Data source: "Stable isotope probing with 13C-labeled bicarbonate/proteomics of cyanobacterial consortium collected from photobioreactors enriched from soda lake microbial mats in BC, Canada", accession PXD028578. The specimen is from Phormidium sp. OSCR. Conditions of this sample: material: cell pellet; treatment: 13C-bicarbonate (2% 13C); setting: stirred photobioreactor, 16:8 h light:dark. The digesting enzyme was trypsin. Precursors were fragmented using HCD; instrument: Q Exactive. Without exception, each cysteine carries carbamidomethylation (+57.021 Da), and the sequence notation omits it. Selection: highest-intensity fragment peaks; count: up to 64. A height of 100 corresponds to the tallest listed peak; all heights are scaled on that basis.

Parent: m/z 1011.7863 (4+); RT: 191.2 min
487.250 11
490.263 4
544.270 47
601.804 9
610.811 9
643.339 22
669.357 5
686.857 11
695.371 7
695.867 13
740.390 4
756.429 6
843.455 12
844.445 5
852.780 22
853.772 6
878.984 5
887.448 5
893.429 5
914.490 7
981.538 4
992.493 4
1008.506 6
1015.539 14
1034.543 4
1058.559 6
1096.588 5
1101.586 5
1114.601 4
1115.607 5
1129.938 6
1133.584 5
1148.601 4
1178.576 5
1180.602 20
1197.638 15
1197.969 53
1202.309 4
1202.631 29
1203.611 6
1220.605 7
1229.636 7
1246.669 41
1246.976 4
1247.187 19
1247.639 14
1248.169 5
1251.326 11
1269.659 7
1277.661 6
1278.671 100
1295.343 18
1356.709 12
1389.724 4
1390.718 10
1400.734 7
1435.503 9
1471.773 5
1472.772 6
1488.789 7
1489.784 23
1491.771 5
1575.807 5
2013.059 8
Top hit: VLNGLKETYNSLGVPVGSTVQAIQAM(+15.99)KDVTASLVGPDAGK 90%
Modifications: oxidation on M26
Formula: C176H295N47O59S
Monoisotopic mass: 4043.1249 Da
Observed mass: 4043.116 Da
Fragment assignments: y5 (487.250) | y6 (544.270) | b11-NH3++ (601.804) | y7 (643.339) | b13-NH3++ (686.857) | b13++ (695.371) | y8 (756.429) | y9 (843.455) | y26+++ (852.780) | y10 (914.490) | y11 (1015.539) | y12-H2O (1096.588) | y12 (1114.601) | y12 M+1 (1115.607) | y24-CH4SO++ (1148.601) | y24++ (1180.602) | y13 (1229.636) | y26-CH4SO++ (1246.669) | y26-H2O++ (1269.659) | y26++ (1278.671) | y28++ (1356.709) | b13 (1389.724) | b14-NH3 (1471.773) | b14-NH3 M+1 (1472.772) | b14 (1488.789) | y16 (1575.807)